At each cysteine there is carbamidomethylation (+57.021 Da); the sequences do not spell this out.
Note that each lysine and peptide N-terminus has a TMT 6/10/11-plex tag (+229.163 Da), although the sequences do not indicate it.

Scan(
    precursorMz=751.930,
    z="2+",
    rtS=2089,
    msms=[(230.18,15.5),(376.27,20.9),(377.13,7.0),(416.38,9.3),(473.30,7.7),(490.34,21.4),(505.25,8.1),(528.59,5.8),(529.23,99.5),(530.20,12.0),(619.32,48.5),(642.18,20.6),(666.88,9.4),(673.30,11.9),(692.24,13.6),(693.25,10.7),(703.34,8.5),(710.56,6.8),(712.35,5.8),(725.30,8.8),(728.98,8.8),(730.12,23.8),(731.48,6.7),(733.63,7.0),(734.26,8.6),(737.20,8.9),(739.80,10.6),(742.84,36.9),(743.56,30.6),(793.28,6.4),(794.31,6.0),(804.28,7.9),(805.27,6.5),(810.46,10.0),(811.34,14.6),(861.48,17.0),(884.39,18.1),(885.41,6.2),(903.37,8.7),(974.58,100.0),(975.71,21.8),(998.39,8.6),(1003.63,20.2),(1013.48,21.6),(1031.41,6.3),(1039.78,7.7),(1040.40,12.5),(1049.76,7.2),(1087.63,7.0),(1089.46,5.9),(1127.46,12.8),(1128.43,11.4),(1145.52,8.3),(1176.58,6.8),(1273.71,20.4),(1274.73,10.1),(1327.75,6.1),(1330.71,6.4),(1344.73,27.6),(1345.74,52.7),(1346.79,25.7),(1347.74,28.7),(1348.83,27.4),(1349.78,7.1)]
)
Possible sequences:
1. PSDLLEENK - 99%
Molecular formula: C60[13C]8H113N13[15N]2O22
Calculated mass: 1501.8394 Da
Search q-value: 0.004
Protein: RalBP1-associated Eps domain-containing protein 1 (REPS1, Q96D71)
Position in protein: 488-496
Order not fixed by the main ion series: L5-E6
Labelled peaks: 376.27 [y1+]; 377.13 [y1+ 13C]; 473.30 [y2-NH3+]; 490.34 [y2+]; 529.23 [b3+]; 530.20 [b3+ 13C]; 619.32 [y3+]; 642.18 [b4+]; 731.48 [y4-NH3+]; 742.84 [p-H2O++]; 861.48 [y5+]; 884.39 [b6+]; 885.41 [b6+ 13C]; 974.58 [y6+]; 975.71 [y6+ 13C]; 1013.48 [b7+]; 1089.46 [y7+]; 1127.46 [b8+]; 1128.43 [b8+ 13C]; 1176.58 [y8+]

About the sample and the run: Material from Homo sapiens was analysed. The study maps proteins near the angiotensin II type 1 receptor (AT1R) after stimulation with six ligands of different bias (full agonist, partial agonist, G protein-biased and beta-arrestin-biased agonists) at 90 s, 10 min and 60 min, using APEX peroxidase proximity labeling in receptor-overexpressing cells. Biotinylated proteins were enriched and quantified by multiplexed TMT proteomics, with four independent experiments per time point. Sample details: material: cells (streptavidin-enriched proximity-labeled proteins); genotype: doxycycline-inducible AT1R-APEX overexpression; extract: biotin-streptavidin enrichment; method: TMT multiplexed labeling, Orbitrap. The proteins were cleaved with trypsin. The peptide ions were fragmented by CID. Expect fragment mass errors of up to 0.5 m/z.